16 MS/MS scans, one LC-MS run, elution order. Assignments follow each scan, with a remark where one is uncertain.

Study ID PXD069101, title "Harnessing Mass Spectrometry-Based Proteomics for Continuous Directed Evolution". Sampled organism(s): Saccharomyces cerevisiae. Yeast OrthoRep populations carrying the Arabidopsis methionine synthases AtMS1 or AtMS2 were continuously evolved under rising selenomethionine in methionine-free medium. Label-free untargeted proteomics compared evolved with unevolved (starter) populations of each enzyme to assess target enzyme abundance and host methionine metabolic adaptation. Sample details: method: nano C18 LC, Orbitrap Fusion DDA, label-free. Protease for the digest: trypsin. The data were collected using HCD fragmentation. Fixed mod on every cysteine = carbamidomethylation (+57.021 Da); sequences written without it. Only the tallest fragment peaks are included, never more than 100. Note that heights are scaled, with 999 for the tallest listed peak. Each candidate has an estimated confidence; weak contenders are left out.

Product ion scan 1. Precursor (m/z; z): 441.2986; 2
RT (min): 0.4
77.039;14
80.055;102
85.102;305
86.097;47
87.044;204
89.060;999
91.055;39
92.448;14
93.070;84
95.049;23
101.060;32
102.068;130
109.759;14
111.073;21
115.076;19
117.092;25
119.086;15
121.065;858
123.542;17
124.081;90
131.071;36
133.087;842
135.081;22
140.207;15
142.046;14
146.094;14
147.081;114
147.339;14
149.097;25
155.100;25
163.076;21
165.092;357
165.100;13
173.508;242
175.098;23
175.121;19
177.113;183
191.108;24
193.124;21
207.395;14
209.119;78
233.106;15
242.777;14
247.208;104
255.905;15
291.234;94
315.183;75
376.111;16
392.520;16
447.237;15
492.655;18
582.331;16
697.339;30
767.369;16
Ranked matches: no peptide assigned

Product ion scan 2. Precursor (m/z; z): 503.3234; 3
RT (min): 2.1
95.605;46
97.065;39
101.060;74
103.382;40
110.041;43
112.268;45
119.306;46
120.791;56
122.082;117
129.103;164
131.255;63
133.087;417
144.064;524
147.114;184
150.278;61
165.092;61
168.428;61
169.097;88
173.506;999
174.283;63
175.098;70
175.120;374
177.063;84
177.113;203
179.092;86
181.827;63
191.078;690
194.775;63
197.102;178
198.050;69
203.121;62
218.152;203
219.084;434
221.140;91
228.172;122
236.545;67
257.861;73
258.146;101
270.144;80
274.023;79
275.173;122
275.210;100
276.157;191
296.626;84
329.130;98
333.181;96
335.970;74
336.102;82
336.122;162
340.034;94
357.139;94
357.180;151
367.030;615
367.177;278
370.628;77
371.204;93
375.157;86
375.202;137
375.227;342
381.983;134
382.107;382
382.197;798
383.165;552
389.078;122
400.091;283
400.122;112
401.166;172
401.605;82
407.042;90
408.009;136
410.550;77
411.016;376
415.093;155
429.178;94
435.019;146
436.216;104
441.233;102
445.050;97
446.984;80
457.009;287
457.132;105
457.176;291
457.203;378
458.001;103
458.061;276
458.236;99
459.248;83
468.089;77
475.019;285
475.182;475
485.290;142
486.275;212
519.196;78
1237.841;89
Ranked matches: no reliable match

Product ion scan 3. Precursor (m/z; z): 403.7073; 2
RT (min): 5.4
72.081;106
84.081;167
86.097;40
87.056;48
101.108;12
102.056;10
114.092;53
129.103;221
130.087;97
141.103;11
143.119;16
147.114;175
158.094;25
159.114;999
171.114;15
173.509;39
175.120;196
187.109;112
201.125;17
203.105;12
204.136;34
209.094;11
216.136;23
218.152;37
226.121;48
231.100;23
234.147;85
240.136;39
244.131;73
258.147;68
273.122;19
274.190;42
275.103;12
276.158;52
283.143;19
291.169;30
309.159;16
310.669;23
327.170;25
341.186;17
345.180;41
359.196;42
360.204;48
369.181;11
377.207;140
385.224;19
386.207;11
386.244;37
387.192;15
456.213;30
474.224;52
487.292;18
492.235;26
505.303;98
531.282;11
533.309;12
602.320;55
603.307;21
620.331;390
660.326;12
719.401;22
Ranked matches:
* KEESSAR: 0.25
* ETKDSAR: 0.10
More than one peptide fits the precursor and some of the fragments.
Annotated peaks (best match): 175.120 y1, 258.147 b2, 387.192 b3, 474.224 b4, 158.094 y1-NH3, 240.136 b2-H2O, 369.181 b3-H2O, 456.213 b4-H2O, 101.108 a1, 359.196 a3, 84.081 Imm-K-NH3, 102.056 Imm-E

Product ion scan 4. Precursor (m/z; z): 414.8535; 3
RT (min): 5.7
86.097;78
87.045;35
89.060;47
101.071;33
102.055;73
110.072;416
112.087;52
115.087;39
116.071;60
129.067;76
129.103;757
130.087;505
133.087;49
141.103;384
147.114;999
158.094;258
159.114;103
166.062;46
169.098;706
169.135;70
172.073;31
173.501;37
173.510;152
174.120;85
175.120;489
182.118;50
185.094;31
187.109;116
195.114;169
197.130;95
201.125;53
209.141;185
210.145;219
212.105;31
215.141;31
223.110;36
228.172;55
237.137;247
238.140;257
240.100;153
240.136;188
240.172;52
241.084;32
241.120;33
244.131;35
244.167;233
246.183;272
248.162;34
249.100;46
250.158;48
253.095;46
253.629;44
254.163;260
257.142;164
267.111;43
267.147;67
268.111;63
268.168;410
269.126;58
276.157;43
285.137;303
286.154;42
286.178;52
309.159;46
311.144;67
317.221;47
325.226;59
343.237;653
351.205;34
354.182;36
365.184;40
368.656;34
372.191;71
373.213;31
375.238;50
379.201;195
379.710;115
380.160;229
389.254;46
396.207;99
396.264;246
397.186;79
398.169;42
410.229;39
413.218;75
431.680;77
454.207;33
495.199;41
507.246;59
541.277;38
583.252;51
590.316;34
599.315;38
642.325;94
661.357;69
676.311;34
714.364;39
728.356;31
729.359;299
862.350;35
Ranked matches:
* RPHDDDGSSEK: 0.99
Annotated peaks: 147.114 y1, 276.157 y2, 507.246 y5, 495.199 y9²⁺, 254.163 b2, 253.629 b4²⁺, 311.144 b5²⁺, 368.656 b6²⁺, 129.103 y1-H2O, 130.087 y1-NH3, 237.137 b2-NH3, 373.213 b3-H2O, 187.109 b3-H2O²⁺, 862.350 b8-H2O, 431.680 b8-H2O²⁺, 102.055 Imm-E, 110.072 Imm-H, 112.087 Imm-R-NH3

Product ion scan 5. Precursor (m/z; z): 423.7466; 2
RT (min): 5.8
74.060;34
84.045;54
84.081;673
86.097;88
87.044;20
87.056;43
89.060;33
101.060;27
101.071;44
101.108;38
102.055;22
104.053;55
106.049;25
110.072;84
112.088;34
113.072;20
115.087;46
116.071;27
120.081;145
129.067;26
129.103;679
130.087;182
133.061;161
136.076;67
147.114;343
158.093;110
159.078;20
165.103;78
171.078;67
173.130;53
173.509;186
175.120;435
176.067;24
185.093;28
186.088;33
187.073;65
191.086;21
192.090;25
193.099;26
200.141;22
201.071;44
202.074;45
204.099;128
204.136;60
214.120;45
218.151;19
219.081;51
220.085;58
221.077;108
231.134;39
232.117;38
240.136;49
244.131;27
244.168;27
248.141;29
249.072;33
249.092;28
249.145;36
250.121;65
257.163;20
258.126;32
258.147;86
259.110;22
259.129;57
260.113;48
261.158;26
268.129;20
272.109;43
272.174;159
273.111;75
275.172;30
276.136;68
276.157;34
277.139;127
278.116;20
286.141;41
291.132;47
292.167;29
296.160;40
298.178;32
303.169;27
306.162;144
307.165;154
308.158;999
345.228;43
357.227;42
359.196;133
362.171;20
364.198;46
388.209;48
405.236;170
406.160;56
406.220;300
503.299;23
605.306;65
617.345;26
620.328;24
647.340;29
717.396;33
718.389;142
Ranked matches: no confident match

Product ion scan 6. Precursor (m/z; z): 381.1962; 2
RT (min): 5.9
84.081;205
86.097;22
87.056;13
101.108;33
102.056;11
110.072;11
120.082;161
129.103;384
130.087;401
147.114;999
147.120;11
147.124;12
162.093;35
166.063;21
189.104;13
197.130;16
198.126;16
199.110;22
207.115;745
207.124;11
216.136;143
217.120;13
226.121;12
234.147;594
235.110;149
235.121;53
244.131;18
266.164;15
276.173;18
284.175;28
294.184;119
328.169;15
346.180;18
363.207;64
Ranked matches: no reliable match

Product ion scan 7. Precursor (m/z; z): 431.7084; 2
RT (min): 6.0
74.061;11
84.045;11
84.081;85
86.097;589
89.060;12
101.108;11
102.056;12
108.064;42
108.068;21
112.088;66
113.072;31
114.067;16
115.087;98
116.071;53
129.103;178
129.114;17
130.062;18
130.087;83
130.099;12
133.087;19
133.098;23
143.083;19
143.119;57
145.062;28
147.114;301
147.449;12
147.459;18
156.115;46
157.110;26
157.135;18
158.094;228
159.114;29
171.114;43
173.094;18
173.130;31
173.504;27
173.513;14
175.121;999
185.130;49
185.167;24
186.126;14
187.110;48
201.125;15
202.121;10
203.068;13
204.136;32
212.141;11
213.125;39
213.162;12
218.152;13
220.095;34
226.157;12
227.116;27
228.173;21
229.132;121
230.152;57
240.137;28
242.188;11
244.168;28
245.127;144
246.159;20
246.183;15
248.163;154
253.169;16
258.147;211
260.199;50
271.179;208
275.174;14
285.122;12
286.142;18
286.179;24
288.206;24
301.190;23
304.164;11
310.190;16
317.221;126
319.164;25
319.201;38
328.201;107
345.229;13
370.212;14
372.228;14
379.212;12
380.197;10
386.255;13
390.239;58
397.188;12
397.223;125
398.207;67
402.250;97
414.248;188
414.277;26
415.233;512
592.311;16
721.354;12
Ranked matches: not identified

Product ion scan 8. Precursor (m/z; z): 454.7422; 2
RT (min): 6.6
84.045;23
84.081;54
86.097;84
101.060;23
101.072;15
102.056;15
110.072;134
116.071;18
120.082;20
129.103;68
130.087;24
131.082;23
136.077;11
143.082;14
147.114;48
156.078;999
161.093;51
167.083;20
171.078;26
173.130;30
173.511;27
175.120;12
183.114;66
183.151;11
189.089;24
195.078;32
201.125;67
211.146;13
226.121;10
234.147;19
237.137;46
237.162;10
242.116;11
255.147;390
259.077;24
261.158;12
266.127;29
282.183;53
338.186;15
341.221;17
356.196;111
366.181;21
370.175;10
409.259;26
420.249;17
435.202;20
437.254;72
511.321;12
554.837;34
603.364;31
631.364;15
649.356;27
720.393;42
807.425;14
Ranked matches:
* TSATQSVSK: 0.90
Annotated peaks: 147.114 y1, 234.147 y2, 420.249 y4, 649.356 y6, 720.393 y7, 807.425 y8, 189.089 b2, 129.103 y1-H2O, 130.087 y1-NH3, 171.078 b2-H2O, 242.116 b3-H2O, 161.093 a2, 84.045 Imm-Q-NH3, 84.081 Imm-K-NH3, 101.072 Imm-Q

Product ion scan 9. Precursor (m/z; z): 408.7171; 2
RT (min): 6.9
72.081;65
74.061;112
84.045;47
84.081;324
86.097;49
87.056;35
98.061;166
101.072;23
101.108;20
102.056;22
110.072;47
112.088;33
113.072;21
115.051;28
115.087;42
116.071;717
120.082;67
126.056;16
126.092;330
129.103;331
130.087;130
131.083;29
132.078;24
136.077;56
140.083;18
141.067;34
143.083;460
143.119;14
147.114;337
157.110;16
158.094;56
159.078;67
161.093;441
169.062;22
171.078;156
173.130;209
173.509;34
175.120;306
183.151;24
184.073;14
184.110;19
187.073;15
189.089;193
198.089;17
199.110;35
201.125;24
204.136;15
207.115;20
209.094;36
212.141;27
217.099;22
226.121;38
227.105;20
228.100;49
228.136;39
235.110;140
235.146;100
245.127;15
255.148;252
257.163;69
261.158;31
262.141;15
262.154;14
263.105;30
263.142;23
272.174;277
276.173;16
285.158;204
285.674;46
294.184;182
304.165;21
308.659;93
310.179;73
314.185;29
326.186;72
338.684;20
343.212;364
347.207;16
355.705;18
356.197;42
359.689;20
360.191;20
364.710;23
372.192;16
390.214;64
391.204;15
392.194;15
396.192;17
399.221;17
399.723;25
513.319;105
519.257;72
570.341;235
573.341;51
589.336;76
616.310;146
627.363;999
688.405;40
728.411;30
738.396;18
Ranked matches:
* TVPEQSR: 0.90
Annotated peaks: 175.120 y1, 262.154 y2, 390.214 y3, 519.257 y4, 616.310 y5, 308.659 y5²⁺, 201.125 b2, 157.110 y1-H2O, 158.094 y1-NH3, 245.127 y2-NH3, 74.061 a1, 173.130 a2, 72.081 Imm-V, 84.045 Imm-E-H2O, 101.072 Imm-Q, 102.056 Imm-E, 112.088 Imm-R-NH3

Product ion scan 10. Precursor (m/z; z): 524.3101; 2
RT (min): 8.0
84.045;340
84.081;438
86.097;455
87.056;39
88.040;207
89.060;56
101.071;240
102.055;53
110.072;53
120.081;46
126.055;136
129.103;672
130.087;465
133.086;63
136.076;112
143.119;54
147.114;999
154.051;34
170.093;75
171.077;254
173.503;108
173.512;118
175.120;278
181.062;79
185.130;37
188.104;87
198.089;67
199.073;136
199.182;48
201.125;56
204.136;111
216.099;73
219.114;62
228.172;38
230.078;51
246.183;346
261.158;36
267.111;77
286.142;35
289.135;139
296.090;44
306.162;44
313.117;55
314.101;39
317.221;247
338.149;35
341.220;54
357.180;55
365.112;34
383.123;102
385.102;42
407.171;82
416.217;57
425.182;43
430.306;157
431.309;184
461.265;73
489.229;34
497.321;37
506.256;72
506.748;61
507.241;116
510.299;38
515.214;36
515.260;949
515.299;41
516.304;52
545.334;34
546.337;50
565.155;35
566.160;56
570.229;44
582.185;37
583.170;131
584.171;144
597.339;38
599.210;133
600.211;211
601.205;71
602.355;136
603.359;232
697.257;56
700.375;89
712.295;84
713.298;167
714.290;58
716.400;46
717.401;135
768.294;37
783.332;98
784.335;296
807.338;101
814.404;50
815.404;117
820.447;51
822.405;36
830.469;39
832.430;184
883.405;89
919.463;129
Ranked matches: unidentified

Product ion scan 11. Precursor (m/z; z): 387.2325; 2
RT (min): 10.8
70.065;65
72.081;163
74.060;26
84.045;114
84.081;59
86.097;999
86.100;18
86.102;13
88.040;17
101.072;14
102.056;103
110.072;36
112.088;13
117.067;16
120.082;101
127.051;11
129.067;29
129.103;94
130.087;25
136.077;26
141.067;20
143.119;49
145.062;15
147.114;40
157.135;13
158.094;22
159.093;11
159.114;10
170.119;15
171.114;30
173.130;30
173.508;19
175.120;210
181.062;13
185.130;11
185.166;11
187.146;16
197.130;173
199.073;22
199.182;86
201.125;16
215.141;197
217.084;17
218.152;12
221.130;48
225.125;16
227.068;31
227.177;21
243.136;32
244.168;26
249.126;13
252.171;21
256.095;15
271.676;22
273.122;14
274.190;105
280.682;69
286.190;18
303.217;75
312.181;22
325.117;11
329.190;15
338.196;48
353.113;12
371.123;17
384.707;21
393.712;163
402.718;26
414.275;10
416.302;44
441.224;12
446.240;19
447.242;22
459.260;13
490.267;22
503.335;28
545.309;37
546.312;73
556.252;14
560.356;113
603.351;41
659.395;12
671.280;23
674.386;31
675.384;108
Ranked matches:
* VALTDVR: 0.98
Annotated peaks: 175.120 y1, 274.190 y2, 490.267 y4, 603.351 y5, 674.386 y6, 171.114 b2, 158.094 y1-NH3, 143.119 a2, 72.081 Imm-V, 74.060 Imm-T, 86.097 Imm-L/I, 88.040 Imm-D, 112.088 Imm-R-NH3
Probable second peptide in the scan: ELLEDGSIKR, charge 3, m/z 387.22; its peaks: 243.136 b2, 303.217 y2, 416.302 y3, 503.335 y4, 560.356 y5, 675.384 y6

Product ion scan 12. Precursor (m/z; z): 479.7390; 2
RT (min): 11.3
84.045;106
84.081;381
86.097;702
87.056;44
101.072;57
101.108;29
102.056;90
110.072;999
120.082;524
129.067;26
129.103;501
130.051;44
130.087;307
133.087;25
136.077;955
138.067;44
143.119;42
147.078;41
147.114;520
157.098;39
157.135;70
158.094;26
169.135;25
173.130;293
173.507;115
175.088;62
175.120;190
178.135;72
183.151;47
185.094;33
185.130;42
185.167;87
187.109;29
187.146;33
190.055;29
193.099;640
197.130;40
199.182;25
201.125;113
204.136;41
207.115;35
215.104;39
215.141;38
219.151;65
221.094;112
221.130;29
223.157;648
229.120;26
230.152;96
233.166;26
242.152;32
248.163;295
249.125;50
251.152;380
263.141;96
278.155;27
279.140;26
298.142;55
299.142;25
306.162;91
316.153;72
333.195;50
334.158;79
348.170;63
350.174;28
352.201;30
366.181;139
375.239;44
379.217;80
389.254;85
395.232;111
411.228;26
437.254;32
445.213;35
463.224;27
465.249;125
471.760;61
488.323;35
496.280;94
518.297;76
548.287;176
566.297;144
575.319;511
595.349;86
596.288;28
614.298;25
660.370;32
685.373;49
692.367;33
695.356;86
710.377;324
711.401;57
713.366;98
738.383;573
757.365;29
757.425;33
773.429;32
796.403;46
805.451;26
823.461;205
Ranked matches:
* GYYGETIR: 0.98
Annotated peaks: 175.120 y1, 389.254 y3, 518.297 y4, 575.319 y5, 738.383 y6, 221.094 b2, 158.094 y1-NH3, 193.099 a2, 84.045 Imm-E-H2O, 86.097 Imm-L/I, 102.056 Imm-E, 136.077 Imm-Y

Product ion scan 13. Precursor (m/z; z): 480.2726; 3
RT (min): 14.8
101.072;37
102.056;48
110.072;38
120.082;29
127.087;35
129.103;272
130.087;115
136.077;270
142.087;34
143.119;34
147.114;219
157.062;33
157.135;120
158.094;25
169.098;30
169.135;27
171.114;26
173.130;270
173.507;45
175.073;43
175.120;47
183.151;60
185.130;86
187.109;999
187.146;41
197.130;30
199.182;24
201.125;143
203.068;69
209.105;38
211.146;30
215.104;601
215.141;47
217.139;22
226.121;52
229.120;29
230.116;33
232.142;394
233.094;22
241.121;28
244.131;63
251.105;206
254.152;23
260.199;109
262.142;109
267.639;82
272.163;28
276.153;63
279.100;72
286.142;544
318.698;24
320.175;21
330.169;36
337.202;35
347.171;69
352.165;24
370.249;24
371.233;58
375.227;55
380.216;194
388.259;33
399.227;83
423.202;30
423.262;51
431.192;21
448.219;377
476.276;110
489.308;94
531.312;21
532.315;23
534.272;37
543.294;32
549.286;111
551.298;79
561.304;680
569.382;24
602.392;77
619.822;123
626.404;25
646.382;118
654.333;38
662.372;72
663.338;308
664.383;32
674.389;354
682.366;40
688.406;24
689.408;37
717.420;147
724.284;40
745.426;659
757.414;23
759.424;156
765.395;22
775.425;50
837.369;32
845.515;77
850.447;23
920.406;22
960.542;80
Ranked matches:
* KAHVDLEGLTLDK: 0.90
Annotated peaks: 147.114 y1, 262.142 y2, 375.227 y3, 476.276 y4, 646.382 y6, 775.425 y7, 337.202 b3, 551.298 b5, 276.153 b5²⁺, 664.383 b6, 850.447 b8, 129.103 y1-H2O, 130.087 y1-NH3, 244.131 y2-H2O, 757.414 y7-H2O, 543.294 y10-NH3²⁺, 320.175 b3-NH3, 534.272 b5-NH3, 267.639 b5-NH3²⁺, 102.056 Imm-E, 110.072 Imm-H
Probable second peptide in the scan: LSDYDKDLTQLK, charge 3, m/z 480.26; its peaks: 201.125 b2, 260.199 y2, 388.259 y3, 489.308 y4, 602.392 y5, 717.420 y6, 837.369 b7, 845.515 y7, 960.542 y8

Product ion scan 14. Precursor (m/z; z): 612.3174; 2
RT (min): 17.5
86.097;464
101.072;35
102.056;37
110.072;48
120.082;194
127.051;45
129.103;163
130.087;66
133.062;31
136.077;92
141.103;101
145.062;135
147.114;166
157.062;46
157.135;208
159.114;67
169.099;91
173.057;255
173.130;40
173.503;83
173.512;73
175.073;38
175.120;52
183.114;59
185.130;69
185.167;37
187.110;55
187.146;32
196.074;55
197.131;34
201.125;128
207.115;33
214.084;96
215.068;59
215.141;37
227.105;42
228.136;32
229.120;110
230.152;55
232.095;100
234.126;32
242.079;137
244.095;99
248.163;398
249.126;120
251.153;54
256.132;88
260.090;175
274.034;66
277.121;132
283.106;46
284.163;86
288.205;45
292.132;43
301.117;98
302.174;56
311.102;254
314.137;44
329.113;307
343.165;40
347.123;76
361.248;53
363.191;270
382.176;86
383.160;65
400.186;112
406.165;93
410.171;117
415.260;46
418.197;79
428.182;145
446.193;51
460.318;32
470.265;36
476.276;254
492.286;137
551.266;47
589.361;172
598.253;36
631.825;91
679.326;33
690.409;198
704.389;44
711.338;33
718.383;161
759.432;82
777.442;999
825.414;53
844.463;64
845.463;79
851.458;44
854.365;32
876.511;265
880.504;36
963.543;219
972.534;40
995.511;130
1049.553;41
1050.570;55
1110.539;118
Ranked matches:
* IDGSFDEVTLK: 0.95
Annotated peaks: 147.114 y1, 361.248 y3, 460.318 y4, 589.361 y5, 704.389 y6, 851.458 y7, 995.511 y9, 1110.539 y10, 229.120 b2, 129.103 y1-H2O, 130.087 y1-NH3, 201.125 a2, 86.097 Imm-L/I, 102.056 Imm-E, 120.082 Imm-F

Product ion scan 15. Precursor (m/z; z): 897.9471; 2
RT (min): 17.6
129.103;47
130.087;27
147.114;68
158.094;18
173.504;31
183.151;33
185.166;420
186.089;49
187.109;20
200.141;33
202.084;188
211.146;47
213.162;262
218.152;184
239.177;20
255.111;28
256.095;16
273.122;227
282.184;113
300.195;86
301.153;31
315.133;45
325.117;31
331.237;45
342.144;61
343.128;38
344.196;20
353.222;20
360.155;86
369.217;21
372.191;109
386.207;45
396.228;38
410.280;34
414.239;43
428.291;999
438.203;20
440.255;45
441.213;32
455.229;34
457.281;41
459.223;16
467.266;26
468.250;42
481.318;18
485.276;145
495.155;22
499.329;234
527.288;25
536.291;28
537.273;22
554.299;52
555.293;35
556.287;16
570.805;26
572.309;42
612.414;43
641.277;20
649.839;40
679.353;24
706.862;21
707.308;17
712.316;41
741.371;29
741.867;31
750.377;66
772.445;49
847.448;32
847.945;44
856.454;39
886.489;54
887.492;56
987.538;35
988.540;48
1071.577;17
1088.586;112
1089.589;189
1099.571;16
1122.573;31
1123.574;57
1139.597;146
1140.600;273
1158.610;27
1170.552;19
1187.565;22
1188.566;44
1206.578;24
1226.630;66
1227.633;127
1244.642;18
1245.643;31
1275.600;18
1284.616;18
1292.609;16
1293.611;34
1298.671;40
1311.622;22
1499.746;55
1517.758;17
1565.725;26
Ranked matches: unidentified

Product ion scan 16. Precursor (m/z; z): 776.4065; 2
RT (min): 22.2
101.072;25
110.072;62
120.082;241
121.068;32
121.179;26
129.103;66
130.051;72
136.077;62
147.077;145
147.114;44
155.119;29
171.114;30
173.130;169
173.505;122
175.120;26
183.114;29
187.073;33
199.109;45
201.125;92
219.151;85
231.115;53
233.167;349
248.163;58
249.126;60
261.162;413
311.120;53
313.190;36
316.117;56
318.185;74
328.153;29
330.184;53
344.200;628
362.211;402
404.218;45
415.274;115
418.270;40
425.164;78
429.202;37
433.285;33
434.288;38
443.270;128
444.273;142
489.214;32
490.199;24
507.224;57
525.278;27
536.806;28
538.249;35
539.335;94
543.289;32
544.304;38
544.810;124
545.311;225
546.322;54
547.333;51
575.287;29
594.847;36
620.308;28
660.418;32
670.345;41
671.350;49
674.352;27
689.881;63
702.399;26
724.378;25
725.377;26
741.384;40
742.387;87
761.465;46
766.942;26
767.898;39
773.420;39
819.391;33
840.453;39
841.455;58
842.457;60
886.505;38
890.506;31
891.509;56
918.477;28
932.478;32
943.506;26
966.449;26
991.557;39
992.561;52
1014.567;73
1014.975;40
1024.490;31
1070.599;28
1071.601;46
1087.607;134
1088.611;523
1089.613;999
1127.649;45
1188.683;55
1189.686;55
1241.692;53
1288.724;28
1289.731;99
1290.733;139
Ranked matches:
* [+42.0106]-MHNIQLVQEIER: 0.90
Annotated peaks: 175.120 y1, 674.352 y5, 773.420 y6, 886.505 y7, 1014.567 y8, 1127.649 y9, 1241.692 y10, 689.881 y11²⁺, 311.120 b2, 425.164 b3, 538.249 b4, 767.898 parent-NH3²⁺, 101.072 Imm-Q, 110.072 Imm-H